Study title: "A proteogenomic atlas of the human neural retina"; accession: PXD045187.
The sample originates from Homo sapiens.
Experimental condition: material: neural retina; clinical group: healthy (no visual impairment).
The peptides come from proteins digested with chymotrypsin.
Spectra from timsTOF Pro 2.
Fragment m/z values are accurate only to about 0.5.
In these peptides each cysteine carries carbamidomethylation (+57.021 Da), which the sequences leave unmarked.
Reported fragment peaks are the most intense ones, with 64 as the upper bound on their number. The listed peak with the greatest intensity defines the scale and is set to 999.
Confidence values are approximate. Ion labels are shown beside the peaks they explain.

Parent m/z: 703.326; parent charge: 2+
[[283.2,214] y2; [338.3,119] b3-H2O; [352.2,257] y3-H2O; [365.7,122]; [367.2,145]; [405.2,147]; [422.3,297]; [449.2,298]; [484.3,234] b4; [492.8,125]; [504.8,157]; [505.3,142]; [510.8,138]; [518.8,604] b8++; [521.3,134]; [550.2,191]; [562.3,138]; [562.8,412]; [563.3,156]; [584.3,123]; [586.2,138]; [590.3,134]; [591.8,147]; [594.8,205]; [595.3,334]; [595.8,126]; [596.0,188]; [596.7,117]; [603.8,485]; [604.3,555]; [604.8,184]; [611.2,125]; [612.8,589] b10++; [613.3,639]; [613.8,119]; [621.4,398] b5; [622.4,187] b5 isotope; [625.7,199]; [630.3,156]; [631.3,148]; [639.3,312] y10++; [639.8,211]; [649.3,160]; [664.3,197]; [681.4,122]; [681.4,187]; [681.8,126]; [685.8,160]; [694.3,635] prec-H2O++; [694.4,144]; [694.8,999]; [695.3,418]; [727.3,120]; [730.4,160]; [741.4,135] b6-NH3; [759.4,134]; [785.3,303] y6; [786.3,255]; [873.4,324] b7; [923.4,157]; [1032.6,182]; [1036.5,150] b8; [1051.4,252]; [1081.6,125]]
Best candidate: KNLQHHDYSTY - very strong, 99%
PTMs: none
Share of listed intensity explained: 29%
From protein: NADH dehydrogenase [ubiquinone] flavoprotein 3, mitochondrial (NDUFV3, P56181)
Precursor neutral mass: 1404.637 Da
Order not shown by the fragments: N2-Q4, H6-D7